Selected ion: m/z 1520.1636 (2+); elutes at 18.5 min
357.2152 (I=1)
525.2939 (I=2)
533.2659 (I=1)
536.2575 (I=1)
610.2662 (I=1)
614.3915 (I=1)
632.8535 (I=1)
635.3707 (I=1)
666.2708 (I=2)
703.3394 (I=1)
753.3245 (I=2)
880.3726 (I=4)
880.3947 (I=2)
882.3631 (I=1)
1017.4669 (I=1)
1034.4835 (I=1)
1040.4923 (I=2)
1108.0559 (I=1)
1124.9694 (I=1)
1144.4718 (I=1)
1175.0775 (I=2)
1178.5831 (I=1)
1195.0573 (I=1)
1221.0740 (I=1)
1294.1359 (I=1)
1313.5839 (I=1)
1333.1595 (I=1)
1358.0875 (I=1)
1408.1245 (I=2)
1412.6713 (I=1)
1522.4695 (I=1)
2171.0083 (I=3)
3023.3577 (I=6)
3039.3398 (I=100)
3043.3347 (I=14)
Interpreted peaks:
b5-H2O	525.2939
y5	533.2659
b6	703.3394
y7	880.3726
b9-NH3	1017.4669
b9	1034.4835
precursor	3039.3398
Shortlist:
- QVTLTC[Carbamidomethyl]MVTDFM[Oxidation]PEDIYVEW[Dioxidation]TNNGK (0.35)

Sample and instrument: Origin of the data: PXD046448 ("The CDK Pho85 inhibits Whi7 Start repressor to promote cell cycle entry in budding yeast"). Origin (species): Saccharomyces cerevisiae. Conditions of this sample: genotype: wild type. Proteins were subjected to digestion with trypsin.